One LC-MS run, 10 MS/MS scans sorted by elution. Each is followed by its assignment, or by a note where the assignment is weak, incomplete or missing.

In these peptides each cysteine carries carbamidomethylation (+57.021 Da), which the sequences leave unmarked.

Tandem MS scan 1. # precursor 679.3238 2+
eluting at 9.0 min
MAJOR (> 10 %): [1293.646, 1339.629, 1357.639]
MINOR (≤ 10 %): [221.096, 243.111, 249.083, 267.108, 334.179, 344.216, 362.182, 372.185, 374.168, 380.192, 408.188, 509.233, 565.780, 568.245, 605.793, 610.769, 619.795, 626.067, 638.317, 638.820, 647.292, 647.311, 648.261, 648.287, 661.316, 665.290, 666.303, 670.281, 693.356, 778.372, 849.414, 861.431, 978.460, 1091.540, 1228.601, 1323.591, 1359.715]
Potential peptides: {"EHLEALQEGGM(+15.99)K": "confident"}
Observed mass: 1356.633 Da; Stretches of unproven order: Q7-E8, G9-K12
Fragment annotation: 267.11 b2, 362.18 b3-H2O, 380.19 b3, 408.19 y4, 509.23 b4, 605.79 y11-H2O++, 648.26 y6-NH3, 665.29 y6, 693.36 b6, 778.37 y7, 849.41 y8, 978.46 y9, 1091.54 y10, 1228.60 y11, 1357.64 precursor

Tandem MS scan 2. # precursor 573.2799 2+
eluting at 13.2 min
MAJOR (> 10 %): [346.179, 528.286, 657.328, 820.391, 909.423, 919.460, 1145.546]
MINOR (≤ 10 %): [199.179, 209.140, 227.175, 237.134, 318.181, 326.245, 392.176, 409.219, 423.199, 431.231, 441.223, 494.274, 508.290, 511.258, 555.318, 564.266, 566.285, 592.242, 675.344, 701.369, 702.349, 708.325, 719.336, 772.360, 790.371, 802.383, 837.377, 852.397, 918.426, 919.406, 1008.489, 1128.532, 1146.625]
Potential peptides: {"HVGFIMDGNR": "confident"}
Observed mass: 1144.545 Da; Stretches of unproven order: M6-D7, G8-R10
Fragment annotation: 209.14 a2, 237.13 b2, 318.18 internal GFI, 346.18 y3, 441.22 b4, 564.27 precursor-H2O++, 592.24 y5, 852.40 y7, 909.42 y8, 1008.49 y9, 1145.55 precursor

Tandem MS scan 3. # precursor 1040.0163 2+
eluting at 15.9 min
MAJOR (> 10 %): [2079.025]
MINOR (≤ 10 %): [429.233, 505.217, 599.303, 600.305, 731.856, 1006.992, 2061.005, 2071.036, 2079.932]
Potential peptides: {"DILSSTPPLHPSEVTEDNK": "possible"}
Observed mass: 2078.018 Da
Fragment annotation: 429.23 b4, 505.22 y4, 599.30 b6-H2O, 731.86 y13++, 2079.03 precursor

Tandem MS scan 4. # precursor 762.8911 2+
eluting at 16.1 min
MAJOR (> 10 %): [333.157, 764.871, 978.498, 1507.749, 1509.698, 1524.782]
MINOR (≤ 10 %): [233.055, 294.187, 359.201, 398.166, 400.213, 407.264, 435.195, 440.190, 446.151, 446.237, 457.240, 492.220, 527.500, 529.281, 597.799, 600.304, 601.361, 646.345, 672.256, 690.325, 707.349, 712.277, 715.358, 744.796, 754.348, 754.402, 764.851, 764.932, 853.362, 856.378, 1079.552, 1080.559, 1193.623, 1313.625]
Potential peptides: {"FGQLTNSNQQLFK": "probable"}
Observed mass: 1523.768 Da; Stretches of unproven order: F1-Q3, N6-Q10, L11-K13
Fragment annotation: 333.16 b3, 407.26 y3, 446.24 b4, 529.28 b5-H2O, 646.35 y5-NH3, 978.50 y8, 1079.55 y9, 1080.56 y9 isotope, 1524.78 precursor

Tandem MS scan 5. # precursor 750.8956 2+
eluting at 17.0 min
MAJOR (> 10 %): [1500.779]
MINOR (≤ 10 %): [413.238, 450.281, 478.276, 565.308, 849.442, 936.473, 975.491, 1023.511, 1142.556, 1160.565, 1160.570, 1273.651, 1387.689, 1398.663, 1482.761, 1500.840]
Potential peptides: {"INLHSSVAEVFER": "confident"}
Observed mass: 1499.777 Da; Stretches of unproven order: V7-R13
Fragment annotation: 450.28 a4, 478.28 b4, 565.31 b5, 849.44 y7, 936.47 y8, 1023.51 y9, 1142.56 y10-H2O, 1160.57 y10, 1273.65 y11, 1387.69 y12, 1500.78 precursor

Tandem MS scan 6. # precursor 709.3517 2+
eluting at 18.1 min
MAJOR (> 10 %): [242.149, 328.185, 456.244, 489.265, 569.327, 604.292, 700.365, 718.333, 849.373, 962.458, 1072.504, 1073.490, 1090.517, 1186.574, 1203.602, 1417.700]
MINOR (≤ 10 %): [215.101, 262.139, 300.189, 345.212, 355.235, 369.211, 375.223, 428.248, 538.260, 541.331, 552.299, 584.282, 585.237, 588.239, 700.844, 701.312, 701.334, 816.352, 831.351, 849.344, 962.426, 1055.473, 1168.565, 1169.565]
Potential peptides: {"DVIQIMNDNIDK": "confident"}
Observed mass: 1416.689 Da; Stretches of unproven order: D1-V2, D11-K12
Fragment annotation: 215.10 b2, 242.15 internal IQ, 262.14 y2, 300.19 a3, 328.19 b3, 355.24 internal IQI, 375.22 y3, 428.25 a4, 456.24 b4, 489.27 y4, 541.33 a5, 552.30 b5-NH3, 569.33 b5, 604.29 y5, 700.37 b6, 700.84 precursor-NH3++, 701.31 y6-NH3, 718.33 y6, 849.37 y7, 962.46 y8, 1072.50 y9-H2O, 1073.49 y9-NH3, 1090.52 y9, 1186.57 y10-NH3, 1203.60 y10, 1417.70 precursor

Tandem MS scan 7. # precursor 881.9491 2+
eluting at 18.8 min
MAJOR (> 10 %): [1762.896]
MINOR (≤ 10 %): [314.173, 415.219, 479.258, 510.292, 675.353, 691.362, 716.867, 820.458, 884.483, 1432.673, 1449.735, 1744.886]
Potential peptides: {"DVVTLYDHSPSAFLAK": "probable"}
Observed mass: 1761.884 Da; Stretches of unproven order: D1-V3, L5-Y6, S9-F13, L14-K16
Fragment annotation: 314.17 b3, 415.22 b4, 479.26 y9++, 510.29 b5-H2O, 691.36 b6, 716.87 y13-NH3++, 820.46 y8, 1432.67 b13, 1449.74 y13, 1762.90 precursor

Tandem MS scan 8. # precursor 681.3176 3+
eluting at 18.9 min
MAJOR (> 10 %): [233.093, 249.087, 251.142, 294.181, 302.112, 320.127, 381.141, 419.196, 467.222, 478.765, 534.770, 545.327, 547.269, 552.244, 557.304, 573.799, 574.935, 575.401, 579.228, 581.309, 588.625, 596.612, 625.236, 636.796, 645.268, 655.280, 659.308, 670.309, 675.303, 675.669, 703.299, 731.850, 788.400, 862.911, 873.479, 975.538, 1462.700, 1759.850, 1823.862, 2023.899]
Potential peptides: {"SMTM(+15.99)IGCVGDTDTIHLFK": "probable"}
Observed mass: 2040.931 Da; Stretches of unproven order: S1-M2, G6-V8, G9-T11, D12-L16, F17-K18
Fragment annotation: 233.09 internal MT, 294.18 y2, 302.11 b3-H2O, 320.13 b3, 419.20 internal TM(+15.99)IG, 467.22 internal DTIH, 478.77 y8-H2O++, 573.80 y10++, 675.30 precursor-H2O+++, 731.85 y13++, 788.40 y14++, 873.48 y7, 1462.70 y13, 1823.86 y16

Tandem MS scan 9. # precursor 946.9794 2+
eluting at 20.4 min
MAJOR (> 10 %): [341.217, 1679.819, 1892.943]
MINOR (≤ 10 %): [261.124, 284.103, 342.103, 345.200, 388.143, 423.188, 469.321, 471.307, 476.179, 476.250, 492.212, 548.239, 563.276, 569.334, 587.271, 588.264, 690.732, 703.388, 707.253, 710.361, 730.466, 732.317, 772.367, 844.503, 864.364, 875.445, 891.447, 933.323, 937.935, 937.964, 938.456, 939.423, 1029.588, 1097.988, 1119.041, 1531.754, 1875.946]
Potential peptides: {"ITFNEGSDWNFLKPPK": "probable"}
Observed mass: 1891.944 Da; Stretches of unproven order: I1-F3, E5-D8, W9-K13, P14-K16
Fragment annotation: 341.22 y3, 476.25 b4, 588.26 b5-NH3, 732.32 b7-NH3, 1029.59 y8, 1531.75 y13, 1892.94 precursor

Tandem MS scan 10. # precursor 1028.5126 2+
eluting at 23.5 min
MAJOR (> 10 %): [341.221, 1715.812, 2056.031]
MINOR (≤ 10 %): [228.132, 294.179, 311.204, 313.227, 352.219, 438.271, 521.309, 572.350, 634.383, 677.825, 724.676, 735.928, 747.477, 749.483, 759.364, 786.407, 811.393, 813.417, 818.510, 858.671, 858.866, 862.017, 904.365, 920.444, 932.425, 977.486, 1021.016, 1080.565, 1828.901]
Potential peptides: {"NILPPVLACFGDQNDQVR": "probable"}
Observed mass: 2055.011 Da; Stretches of unproven order: N1-I2, P5-V6, C9-D12, Q13-R18
Fragment annotation: 228.13 b2, 294.18 internal PPV, 313.23 a3, 341.22 b3, 438.27 b4, 634.38 b6, 747.48 b7, 759.36 y6, 818.51 b8, 1715.81 y15, 1828.90 y16, 2056.03 precursor

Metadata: The sample under study is from Saccharomyces cerevisiae. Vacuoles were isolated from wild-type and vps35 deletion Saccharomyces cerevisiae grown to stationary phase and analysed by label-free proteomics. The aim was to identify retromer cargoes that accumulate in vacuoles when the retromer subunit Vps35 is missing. Experimental condition: strain: BY4741; material: isolated vacuoles; genotype: vps35 deletion; time: stationary phase. enzyme=trypsin. These spectra were measured on timsTOF Pro.